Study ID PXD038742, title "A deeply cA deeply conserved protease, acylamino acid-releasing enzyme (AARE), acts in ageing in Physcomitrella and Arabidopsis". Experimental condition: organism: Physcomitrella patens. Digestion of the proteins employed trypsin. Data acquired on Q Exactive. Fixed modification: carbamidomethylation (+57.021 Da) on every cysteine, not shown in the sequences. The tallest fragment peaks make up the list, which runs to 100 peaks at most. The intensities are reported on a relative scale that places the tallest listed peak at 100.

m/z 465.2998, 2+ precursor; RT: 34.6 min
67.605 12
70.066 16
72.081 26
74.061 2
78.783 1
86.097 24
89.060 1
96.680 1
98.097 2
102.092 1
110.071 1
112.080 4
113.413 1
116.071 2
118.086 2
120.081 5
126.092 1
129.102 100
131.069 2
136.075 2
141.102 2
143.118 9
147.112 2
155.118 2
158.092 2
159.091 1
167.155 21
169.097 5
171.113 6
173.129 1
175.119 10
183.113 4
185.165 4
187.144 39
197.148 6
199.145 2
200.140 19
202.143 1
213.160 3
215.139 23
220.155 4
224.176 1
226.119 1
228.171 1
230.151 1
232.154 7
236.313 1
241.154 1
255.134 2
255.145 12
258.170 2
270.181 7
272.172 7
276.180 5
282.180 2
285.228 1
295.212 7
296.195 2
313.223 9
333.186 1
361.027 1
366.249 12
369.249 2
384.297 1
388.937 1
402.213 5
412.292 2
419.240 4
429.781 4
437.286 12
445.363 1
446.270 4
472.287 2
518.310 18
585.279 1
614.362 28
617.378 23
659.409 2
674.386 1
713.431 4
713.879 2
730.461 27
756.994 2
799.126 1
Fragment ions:
730.461 y6
72.081 imm(V)
86.097 imm(L/I)
617.378 y5
200.140 b2
518.310 y4
70.066 imm(P)
255.145 y2-17
175.119 y1
313.223 b3
295.212 b3-18
272.172 y2
120.081 imm(F)
402.213 y3-17
419.240 y3
429.781 y7^2+
183.113 b2-17
713.431 y6-17
296.195 b3-17
158.092 y1-17
412.292 b4
384.297 a4
285.228 a3
Match: AKLVVFPR
Est. probability: 99%
Calculated monoisotopic mass: 928.5858 Da | Backbone bonds with an ion: 7 of 7 | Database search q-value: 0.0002 | Observed mass: 928.585 Da | Residues whose order the peaks leave open: none